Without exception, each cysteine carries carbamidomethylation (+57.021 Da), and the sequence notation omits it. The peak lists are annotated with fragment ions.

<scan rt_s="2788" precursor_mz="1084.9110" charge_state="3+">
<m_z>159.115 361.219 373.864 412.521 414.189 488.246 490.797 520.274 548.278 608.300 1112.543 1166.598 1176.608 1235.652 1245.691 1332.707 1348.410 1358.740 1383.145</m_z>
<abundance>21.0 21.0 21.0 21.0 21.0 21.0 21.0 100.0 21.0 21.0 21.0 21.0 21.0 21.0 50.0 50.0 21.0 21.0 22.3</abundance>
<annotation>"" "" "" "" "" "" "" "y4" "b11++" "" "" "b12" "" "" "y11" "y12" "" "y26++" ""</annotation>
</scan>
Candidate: TANHLATISEGASVLGWIVSDTPVSLIPEFK [about even]
Observed mass: 3251.711 Da

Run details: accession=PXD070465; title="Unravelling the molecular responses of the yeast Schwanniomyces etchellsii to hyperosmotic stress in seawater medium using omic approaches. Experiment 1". Sample conditions: organism: Schwanniomyces etchellsii; strain: CECT 11406; material: yeast cells. Digestion of the proteins employed trypsin. Acquired on TripleTOF 6600+.